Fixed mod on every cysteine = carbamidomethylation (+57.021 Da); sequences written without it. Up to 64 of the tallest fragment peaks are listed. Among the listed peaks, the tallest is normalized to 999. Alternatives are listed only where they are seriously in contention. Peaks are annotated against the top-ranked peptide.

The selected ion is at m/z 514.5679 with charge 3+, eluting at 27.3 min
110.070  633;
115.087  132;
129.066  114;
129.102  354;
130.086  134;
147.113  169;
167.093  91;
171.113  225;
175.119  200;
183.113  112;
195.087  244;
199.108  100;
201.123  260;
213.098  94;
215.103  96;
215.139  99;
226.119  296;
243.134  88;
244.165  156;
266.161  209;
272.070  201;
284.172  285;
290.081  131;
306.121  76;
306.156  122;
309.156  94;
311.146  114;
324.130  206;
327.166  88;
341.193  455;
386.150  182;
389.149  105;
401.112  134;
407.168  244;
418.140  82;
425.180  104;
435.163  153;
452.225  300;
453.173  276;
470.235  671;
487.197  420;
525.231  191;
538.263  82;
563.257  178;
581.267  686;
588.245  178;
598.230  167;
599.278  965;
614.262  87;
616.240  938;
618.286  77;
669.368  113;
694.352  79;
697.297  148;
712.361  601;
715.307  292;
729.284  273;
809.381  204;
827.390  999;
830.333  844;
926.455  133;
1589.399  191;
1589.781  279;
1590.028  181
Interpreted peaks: 147.113 = y1, 284.172 = y2, 341.193 = y3, 470.235 = y4, 599.278 = y5, 712.361 = y6, 827.390 = y7, 926.455 = y8, 199.108 = b2, 327.166 = b3, 487.197 = b4, 616.240 = b5, 715.307 = b6, 830.333 = b7, 129.102 = y1-H2O, 130.086 = y1-NH3, 266.161 = y2-H2O, 452.225 = y4-H2O, 581.267 = y5-H2O, 694.352 = y6-H2O, 809.381 = y7-H2O, 309.156 = b3-H2O, 598.230 = b5-H2O, 697.297 = b6-H2O, 171.113 = a2, 588.245 = a5, 167.093 = internal GH-CO, 195.087 = internal GH, 215.103 = internal VD, 215.139 = internal LE-CO, 226.119 = internal PQ, 243.134 = internal LE, 272.070 = internal CE-H2O, 290.081 = internal CE, 306.121 = internal EGH-H2O, 324.130 = internal EGH, 386.150 = internal PQC, 389.149 = internal CEV, 418.140 = internal QCE, 453.173 = internal EEGH, 614.262 = internal PQCEV, 729.284 = internal PQCEVD, 110.070 = immonium H
Likeliest peptide: TPQCEVDLEEGHK (prob. 0.85) / PTQCEVDLEEGHK (prob. 0.15)
These differ by one swap of neighbours.
Modifications: only the fixed ones; Monoisotopic mass: 1540.6828 Da; Intensity explained: 80%; Bonds covered: 11 of 12; Precursor neutral mass: 1540.682 Da

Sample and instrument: The sample originates from Schistosoma mansoni. The sample: material: esophageal fragment; time: adult, 45 days after mouse infection. Proteolytic enzyme: trypsin.